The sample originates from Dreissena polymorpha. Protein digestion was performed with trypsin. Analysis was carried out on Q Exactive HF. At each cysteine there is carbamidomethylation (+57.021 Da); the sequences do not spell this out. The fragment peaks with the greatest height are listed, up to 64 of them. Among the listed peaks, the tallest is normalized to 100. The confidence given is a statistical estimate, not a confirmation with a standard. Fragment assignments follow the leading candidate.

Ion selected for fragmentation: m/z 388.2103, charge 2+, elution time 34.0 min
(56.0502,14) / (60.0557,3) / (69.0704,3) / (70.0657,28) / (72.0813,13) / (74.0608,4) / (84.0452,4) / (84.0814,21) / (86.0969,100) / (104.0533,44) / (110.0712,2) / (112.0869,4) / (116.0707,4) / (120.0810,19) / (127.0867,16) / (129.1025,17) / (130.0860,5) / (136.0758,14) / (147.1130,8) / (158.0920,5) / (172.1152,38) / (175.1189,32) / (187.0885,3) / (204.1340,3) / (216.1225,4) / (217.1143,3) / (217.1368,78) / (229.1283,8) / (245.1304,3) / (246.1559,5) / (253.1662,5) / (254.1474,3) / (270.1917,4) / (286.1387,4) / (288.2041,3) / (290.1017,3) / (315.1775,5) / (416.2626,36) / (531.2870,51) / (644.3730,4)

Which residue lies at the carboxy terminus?
Residue: arginine (R).

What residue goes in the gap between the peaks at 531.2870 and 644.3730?
gap=113.0860; residue=leucine or isoleucine (L/I); residue mass=113.0841

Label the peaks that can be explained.
m/z 86.0969: immonium L/I
m/z 217.1368: a2
m/z 531.2870: y5
m/z 104.0533: immonium M
m/z 416.2626: y4
m/z 175.1189: y1
m/z 229.1283: y2-NH3
m/z 246.1559: y2
m/z 158.0920: y1-NH3
m/z 112.0869: immonium R-NH3
m/z 644.3730: y6
m/z 286.1387: int(IDG)
m/z 245.1304: b2

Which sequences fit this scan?
MIDGIAR (confident)

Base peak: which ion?
m/z 86.0969 = immonium L/I; the immonium ion of leucine or isoleucine.